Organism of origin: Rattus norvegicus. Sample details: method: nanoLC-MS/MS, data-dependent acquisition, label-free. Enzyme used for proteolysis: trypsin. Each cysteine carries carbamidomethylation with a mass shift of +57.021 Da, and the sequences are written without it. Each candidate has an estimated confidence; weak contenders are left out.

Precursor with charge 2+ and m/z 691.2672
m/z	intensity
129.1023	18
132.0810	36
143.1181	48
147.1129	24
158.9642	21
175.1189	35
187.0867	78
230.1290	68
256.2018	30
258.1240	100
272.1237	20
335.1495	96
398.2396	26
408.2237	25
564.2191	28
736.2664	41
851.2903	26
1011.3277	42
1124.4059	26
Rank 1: AWICDGDNDCR 99%
Modified residues: only the fixed ones | Elemental formula: C54H80N18O21S2 | Calculated monoisotopic mass: 1380.5187 Da | Measured neutral mass: 1380.520 Da | Residues the ladder does not order: A1-W2, G6-D7, N8-D9
Peak assignments:
175.1189  y_1
335.1495  y_2
564.2191  y_4
736.2664  y_6
851.2903  y_7
1011.3277  y_8
1124.4059  y_9
258.1240  b_2
230.1290  a_2